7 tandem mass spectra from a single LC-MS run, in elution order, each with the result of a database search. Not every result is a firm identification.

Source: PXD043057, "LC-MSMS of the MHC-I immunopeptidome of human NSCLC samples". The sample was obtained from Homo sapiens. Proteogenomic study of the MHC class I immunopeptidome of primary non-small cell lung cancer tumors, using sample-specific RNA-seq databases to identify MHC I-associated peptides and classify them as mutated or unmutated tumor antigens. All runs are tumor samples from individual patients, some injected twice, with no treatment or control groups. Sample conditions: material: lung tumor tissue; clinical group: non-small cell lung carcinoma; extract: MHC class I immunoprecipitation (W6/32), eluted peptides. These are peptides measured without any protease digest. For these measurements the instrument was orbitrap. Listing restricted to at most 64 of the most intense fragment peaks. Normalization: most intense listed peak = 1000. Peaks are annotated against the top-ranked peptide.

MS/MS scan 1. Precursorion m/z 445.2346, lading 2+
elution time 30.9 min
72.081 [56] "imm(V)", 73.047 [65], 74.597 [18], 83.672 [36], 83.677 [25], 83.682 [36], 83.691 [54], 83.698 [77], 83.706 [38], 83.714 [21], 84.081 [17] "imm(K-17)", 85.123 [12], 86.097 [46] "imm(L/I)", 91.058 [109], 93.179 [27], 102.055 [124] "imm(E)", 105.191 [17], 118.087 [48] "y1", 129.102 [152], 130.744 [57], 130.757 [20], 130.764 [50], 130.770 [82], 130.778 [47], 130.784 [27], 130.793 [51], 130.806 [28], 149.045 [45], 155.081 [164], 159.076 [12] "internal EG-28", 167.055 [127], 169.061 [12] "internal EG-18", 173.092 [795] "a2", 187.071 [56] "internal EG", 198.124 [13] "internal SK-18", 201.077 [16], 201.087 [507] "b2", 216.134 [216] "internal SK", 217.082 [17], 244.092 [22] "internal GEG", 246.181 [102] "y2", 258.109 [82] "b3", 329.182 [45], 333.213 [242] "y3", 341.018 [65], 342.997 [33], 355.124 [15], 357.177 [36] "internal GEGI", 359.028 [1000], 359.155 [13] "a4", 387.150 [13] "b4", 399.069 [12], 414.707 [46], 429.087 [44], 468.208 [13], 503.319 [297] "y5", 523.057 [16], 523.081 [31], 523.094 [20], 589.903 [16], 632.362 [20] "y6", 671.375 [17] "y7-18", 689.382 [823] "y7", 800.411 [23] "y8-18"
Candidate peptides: {"AEGEGISKV": "99%"}
Chemical formula: C37H64N10O15 | Protein: Dedicator of cytokinesis protein 8 (DOCK8, Q8NF50) | Residues whose order the peaks leave open: A1-E2, G5-I6

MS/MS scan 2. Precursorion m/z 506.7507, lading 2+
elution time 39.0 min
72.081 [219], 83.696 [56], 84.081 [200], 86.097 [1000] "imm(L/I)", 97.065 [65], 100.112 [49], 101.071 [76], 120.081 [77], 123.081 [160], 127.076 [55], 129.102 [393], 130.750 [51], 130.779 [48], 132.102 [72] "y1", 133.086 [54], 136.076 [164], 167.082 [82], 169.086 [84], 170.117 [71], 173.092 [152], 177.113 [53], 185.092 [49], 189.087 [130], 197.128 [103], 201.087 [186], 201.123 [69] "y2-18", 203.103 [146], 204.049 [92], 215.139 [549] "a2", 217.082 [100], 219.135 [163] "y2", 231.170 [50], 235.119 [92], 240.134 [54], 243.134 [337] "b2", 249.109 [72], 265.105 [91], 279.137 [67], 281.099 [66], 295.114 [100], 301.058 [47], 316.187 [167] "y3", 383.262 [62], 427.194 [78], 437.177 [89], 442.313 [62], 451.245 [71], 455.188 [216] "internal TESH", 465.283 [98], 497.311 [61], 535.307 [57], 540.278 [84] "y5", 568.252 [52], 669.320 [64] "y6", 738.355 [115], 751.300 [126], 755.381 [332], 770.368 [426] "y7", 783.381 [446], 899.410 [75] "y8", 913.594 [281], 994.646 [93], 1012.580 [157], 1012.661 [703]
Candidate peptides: {"LETESHPSI": "99%"}
Chemical formula: C43H69N11O17 | Protein: Thyroid receptor-interacting protein 11 (TRIP11, Q15643) | Residues whose order the peaks leave open: S5-H6

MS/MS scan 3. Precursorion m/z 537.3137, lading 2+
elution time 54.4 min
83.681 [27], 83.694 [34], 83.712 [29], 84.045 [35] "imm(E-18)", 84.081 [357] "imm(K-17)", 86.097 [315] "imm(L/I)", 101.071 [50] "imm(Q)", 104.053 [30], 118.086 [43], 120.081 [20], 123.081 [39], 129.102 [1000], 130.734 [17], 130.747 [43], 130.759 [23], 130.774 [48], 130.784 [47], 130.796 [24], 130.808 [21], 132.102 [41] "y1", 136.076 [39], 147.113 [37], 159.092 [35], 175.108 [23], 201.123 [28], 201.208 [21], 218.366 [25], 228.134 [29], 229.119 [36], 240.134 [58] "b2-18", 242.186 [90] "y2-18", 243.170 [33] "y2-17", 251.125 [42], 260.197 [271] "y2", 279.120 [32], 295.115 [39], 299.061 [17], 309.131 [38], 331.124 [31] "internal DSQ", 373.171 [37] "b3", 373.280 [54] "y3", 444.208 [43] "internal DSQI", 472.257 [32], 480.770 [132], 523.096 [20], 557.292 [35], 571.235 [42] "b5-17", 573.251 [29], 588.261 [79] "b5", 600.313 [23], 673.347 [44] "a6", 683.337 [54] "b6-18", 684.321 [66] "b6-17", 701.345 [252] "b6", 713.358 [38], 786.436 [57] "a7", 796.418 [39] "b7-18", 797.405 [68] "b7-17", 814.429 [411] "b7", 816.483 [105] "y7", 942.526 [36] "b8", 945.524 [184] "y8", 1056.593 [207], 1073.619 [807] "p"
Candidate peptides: {"KEDSQILKI": "99%"}
Chemical formula: C47H84N12O16 | Protein: Structural maintenance of chromosomes flexible hinge domain-containing protein 1 (SMCHD1, A6NHR9) | Residues whose order the peaks leave open: S4-Q5

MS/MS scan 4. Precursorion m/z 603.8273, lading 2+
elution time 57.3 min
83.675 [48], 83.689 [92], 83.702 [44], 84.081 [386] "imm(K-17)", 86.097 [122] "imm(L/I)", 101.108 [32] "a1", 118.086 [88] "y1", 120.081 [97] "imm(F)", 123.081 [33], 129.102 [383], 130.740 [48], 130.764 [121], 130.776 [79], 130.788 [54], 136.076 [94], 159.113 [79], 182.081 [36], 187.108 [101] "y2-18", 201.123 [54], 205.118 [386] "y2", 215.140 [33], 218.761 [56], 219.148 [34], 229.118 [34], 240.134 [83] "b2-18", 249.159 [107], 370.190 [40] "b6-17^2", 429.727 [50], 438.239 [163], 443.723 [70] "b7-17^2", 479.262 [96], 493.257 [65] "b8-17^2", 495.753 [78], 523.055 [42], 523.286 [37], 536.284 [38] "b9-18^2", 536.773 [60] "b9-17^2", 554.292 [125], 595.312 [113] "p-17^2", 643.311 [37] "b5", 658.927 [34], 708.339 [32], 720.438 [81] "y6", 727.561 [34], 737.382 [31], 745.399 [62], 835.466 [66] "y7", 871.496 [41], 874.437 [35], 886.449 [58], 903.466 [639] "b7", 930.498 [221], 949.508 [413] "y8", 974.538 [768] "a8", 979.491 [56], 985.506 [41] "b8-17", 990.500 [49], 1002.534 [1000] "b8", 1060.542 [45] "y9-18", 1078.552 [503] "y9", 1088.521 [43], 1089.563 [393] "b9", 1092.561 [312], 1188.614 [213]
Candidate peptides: {"KENDRIFVSV": "99%"}
Chemical formula: C53H87N15O17 | Protein: Tumor necrosis factor ligand superfamily member 10 (TNFSF10, P50591) | Residues whose order the peaks leave open: I6-F7

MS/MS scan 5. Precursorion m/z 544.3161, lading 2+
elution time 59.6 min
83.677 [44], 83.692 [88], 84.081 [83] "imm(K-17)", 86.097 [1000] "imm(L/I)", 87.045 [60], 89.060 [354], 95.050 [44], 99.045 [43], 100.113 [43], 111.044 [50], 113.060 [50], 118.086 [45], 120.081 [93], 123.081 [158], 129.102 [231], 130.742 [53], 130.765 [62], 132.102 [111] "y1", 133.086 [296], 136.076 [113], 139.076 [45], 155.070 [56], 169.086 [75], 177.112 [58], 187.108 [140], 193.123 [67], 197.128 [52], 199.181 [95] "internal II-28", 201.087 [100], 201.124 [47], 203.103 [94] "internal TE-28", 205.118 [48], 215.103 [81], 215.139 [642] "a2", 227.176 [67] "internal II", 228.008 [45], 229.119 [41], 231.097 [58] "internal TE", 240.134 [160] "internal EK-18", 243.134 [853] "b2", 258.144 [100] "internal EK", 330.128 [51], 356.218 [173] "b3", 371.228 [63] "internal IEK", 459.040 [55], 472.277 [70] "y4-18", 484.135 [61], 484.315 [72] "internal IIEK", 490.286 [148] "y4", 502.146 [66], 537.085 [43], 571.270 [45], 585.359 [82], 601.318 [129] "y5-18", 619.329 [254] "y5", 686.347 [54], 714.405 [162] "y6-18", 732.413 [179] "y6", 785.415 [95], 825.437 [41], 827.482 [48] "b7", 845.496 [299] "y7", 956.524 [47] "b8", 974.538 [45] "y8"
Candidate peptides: {"IEIIEKTEI": "99%"}
Chemical formula: C49H86N10O17 | Protein: Plectin (PLEC, Q15149) | Residues whose order the peaks leave open: K6-T7

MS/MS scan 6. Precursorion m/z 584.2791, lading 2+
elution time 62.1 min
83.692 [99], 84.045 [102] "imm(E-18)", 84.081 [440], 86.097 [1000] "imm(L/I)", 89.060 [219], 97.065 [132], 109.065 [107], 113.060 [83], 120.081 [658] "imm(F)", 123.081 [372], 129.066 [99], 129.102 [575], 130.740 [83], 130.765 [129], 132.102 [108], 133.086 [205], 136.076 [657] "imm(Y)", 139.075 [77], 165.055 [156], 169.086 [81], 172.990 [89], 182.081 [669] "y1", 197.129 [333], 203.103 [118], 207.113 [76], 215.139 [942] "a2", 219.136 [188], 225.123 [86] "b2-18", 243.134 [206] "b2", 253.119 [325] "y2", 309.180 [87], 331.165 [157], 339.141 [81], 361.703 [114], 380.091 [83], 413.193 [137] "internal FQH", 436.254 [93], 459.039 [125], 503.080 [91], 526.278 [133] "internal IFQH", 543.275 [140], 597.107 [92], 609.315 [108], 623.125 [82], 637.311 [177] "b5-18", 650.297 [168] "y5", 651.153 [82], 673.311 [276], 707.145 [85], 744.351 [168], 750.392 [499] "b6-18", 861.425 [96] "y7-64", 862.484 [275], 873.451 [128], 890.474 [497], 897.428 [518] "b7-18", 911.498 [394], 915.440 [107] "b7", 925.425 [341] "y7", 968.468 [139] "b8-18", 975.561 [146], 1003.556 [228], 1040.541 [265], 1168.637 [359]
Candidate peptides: {"EIFQHLM[+15.9949]AY": "99%"}
Chemical formula: C54H78N12O15S | Protein: Interferon-induced GTP-binding protein Mx1 (MX1, P20591) | Residues whose order the peaks leave open: E1-I2, F3-Q4, H5-M7

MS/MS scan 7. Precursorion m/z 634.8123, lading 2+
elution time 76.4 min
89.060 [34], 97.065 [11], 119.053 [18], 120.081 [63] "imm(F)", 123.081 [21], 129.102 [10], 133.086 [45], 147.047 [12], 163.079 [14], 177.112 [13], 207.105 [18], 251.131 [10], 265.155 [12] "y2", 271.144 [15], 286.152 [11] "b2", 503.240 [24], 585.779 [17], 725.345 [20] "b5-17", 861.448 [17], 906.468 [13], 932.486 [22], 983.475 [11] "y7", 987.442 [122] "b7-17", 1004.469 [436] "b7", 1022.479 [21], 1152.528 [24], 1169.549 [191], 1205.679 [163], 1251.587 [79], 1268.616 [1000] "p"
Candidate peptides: {"RERWNFDFV": "80%"}